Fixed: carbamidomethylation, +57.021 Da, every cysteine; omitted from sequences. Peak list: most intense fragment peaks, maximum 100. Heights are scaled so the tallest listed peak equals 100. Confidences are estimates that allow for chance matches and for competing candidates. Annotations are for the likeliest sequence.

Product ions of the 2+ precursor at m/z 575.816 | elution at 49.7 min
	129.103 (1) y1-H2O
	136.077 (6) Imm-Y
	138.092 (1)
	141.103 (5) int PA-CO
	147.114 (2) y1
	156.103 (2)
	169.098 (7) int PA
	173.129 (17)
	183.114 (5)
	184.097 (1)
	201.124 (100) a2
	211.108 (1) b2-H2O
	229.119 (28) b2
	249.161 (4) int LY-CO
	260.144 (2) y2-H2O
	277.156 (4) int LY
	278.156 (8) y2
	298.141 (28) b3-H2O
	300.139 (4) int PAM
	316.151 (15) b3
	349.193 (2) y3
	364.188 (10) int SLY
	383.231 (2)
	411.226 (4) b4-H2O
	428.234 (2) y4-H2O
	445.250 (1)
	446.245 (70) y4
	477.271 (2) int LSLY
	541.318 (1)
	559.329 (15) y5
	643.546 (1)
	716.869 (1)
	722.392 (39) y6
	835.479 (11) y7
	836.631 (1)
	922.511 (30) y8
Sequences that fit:
#1 DLSLYLPAMK, probability 99%
Modifications: none; Source protein: Putative protein PLEKHA9 (PLEKHA8P1, O95397); Precursor neutral mass: 1149.617 Da; Stretches of unproven order: D1-L2

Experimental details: The sample was prepared from Homo sapiens. Digestion enzyme: trypsin. Fragmentation used: HCD.